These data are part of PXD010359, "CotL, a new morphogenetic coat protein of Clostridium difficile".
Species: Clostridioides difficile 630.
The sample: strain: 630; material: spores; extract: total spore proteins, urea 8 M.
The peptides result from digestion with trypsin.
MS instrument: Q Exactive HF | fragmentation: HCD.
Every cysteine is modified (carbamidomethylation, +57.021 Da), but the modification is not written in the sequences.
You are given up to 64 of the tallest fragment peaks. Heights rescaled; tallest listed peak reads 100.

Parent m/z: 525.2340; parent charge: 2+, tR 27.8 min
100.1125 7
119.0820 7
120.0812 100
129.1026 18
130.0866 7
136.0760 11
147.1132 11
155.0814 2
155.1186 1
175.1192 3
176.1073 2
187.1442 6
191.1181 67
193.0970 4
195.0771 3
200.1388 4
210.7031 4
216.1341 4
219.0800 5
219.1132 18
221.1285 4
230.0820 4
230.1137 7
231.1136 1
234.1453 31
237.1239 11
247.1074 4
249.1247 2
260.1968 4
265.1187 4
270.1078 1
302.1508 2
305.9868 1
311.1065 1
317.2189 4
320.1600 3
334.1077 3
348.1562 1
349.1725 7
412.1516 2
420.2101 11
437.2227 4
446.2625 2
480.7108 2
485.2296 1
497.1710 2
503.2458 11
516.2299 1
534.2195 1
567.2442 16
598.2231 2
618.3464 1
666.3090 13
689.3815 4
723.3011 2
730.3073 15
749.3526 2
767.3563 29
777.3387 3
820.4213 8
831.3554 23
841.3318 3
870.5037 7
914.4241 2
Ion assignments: 120.0812 = F immonium, 129.1026 = y_1-H2O, 130.0866 = y_1-NH3, 136.0760 = Y immonium, 147.1132 = y_1, 191.1181 = a_2, 216.1341 = y_2-H2O, 219.0800 = internal M(ox)A, 219.1132 = b_2, 221.1285 = internal FT-CO, 231.1136 = internal FT-H2O, 234.1453 = y_2, 237.1239 = internal TY-CO, 247.1074 = internal TY-H2O, 249.1247 = internal FT, 265.1187 = internal TY, 302.1508 = b_3-H2O, 311.1065 = internal YM(ox), 320.1600 = b_3, 334.1077 = internal M(ox)AD, 349.1725 = y_3, 412.1516 = internal TYM(ox), 420.2101 = y_4, 480.7108 = y_8-H2O++, 497.1710 = internal YM(ox)AD, 503.2458 = y_5-CH4SO, 516.2299 = p-H2O++, 567.2442 = y_5, 666.3090 = y_6-CH4SO, 730.3073 = y_6, 767.3563 = y_7-CH4SO, 831.3554 = y_7, 914.4241 = y_8-CH4SO
Likeliest peptide: AFTYM(ox)ADSK (very high, 99%)
Share of listed intensity explained: 80% | Species: Clostridioides difficile | Precursor neutral mass: 1048.453 Da | Residues whose order the peaks leave open: A1-F2